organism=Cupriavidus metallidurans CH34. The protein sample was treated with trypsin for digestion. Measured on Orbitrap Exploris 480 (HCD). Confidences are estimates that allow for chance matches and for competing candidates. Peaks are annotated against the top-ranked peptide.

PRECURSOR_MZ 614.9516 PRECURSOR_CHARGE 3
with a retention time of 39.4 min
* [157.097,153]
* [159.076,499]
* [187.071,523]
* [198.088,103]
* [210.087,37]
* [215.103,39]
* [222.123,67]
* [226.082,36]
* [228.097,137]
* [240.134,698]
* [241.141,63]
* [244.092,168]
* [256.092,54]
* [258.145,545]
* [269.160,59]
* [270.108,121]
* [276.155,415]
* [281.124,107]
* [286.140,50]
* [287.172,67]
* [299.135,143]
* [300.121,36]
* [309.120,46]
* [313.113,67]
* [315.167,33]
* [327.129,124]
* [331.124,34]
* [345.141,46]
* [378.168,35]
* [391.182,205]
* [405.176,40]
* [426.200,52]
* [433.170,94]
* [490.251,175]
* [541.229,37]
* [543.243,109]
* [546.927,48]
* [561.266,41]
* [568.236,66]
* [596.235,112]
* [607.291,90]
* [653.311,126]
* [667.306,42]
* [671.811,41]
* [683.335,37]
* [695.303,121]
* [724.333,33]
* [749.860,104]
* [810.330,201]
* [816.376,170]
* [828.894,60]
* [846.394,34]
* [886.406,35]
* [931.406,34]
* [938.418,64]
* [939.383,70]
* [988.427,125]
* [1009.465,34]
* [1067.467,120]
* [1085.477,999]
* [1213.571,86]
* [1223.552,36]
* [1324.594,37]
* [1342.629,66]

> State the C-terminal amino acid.
The residue is lysine (K).

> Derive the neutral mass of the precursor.
Result 1841.833 Da; calc: (m/z − 1.00728) × 3.

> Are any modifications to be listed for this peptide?
No reportable modification.

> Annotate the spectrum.
y2 276.155 | y3 391.182 | y4 490.251 | y5 653.311 | y6 816.376 | y7 931.406 | y8 988.427 | y9 1085.477 | y9(2+) 543.243 | y10 1213.571 | y10(2+) 607.291 | y11(2+) 671.811 | y13(2+) 749.860 | y15(2+) 828.894 | y16(2+) 886.406 | b2 187.071 | b3 244.092 | b4 345.141 | y2-18 258.145 | y9-18 1067.467 | y11-18 1324.594 | b3-18 226.082 | b4-18 327.129 | b11-18 1009.465 | a2 159.076 | GV internal 157.097 | VD internal 215.103 | PGD internal 270.108 | GVE internal 286.140 | GTGV internal 315.167 | DGTG internal 331.124 | YVD internal 378.168 | YYV internal 426.200 | PGDY internal 433.170 | DYYV internal 541.229 | PGDYY internal 596.235 | PGDYYV internal 695.303

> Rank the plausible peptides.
{"ADGTGVEKPGDYYVDEK": 0.99}